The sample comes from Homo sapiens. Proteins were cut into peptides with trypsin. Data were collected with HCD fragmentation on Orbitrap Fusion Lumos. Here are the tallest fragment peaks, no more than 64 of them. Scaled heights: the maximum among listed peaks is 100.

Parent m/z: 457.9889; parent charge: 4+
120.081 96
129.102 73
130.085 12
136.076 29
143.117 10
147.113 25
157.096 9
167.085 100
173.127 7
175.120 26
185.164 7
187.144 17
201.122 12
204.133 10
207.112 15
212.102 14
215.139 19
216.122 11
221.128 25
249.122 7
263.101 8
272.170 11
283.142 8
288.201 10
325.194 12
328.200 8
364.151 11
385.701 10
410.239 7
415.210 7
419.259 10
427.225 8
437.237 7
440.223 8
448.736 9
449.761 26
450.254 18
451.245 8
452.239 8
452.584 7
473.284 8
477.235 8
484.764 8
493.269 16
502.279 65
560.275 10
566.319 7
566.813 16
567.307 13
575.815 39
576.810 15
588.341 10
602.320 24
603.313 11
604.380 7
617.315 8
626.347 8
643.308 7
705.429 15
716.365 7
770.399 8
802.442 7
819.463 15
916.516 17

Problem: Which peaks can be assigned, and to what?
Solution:
120.081 → Imm-F
129.102 → y1-H2O
130.085 → y1-NH3
147.113 → y1
187.144 → a2
204.133 → y2
212.102 → PN internal
215.139 → b2
221.128 → TF-CO internal
249.122 → TF internal
263.101 → FD internal
364.151 → TFD internal
410.239 → y8++
419.259 → y4
449.761 → y9-H2O++
450.254 → y9-NH3++
477.235 → b4
493.269 → y10-H2O++
502.279 → y10++
560.275 → b5-H2O
566.813 → y11-H2O++
567.307 → y11-NH3++
575.815 → y11++
604.380 → y6
626.347 → y12++
705.429 → y7
802.442 → y8-NH3
819.463 → y8
916.516 → y9

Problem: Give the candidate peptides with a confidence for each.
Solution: LTFDTTFSPNTGKKSGK, probability 0.99

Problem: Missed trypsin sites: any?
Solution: Missed sites: 2, after K13 and K14.